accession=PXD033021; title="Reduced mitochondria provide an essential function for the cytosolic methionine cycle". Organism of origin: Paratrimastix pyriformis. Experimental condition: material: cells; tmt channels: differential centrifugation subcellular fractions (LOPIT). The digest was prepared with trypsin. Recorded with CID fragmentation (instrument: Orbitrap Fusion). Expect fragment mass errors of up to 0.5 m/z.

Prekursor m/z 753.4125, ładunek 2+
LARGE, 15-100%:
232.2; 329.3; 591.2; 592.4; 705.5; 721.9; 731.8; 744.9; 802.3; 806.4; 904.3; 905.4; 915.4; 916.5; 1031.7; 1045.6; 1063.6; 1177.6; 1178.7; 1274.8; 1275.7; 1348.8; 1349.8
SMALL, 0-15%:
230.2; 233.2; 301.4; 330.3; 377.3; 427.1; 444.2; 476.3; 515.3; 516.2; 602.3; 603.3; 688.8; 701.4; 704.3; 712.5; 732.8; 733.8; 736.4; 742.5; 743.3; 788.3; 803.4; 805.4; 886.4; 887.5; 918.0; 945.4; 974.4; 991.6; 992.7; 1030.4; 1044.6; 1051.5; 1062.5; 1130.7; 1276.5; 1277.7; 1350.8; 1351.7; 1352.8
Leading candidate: (+229.16)-VFDLTVSAPDGR
Confidence in the match: very high
Lower-ranked matches: none
PTMs: a TMT 6/10/11-plex tag on the N-terminus; Elemental formula: C64[13C]4H109N16[15N]O21; Precursor error: +1.1 ppm; Matched intensity: 42%; Backbone bonds with an ion: 9 of 11; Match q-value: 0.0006; Taxon: Paratrimastix pyriformis; Measured neutral mass: 1504.810 Da; Stretches of unproven order: P9-D10, G11-R12
Matched peaks: 232.2 (y2), 444.2 (y4), 515.3 (y5), 602.3 (y6), 701.4 (y7), 802.3 (y8), 915.4 (y9), 1030.4 (y10), 1177.6 (y11), 329.3 (b1), 476.3 (b2), 591.2 (b3), 704.3 (b4), 805.4 (b5), 904.3 (b6), 991.6 (b7), 1062.5 (b8), 1274.8 (b10), 427.1 (y4-NH3), 886.4 (b6-H2O), 1044.6 (b8-H2O), 744.9 (parent-H2O^2+), 803.4 (y8 M+1)